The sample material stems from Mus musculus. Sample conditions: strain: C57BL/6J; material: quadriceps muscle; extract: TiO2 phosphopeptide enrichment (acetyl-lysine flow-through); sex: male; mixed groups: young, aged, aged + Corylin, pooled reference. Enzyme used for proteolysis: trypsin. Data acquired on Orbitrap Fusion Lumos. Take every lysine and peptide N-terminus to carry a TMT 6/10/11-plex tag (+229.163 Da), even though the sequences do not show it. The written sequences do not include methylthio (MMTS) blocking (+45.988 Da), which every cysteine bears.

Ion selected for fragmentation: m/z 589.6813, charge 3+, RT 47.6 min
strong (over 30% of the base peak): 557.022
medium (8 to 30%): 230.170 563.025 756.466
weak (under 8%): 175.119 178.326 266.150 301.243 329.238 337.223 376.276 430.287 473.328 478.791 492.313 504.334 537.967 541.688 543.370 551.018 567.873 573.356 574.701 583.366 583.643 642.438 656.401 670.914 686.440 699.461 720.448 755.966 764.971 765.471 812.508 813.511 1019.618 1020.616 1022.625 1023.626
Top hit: VTIVGQRLS[+79.9663]QK
Posterior probability: 99%
Other contenders: -
Modifications: phosphorylation on S9 | Elemental formula: C69[13C]8H138N19[15N]2O23P | Calculated mass: 1766.0221 Da | Error: -0.0 ppm | Explained intensity: 62% | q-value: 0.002 | Protein: Large neutral amino acids transporter small subunit 3 (Slc43a1, Q8BSM7) | Species: Mus musculus | Precursor neutral mass: 1766.022 Da | Cleavage: one end was not made by the enzyme | Order not fixed by the main ion series: Q6-R7, L8-S9
Peak annotations: 557.022 parent-H3PO4+++; 230.170 whole tag; 376.276 y(1); 670.914 y(10)-H3PO4++; 329.238 b(1); 492.313 b(7)++; 573.356 y(3)-H3PO4; 642.438 b(4); 583.366 b(9)-H3PO4++; 543.370 b(3); 504.334 y(2); 430.287 b(2); 686.440 y(4)-H3PO4; 301.243 a(1); 699.461 b(5)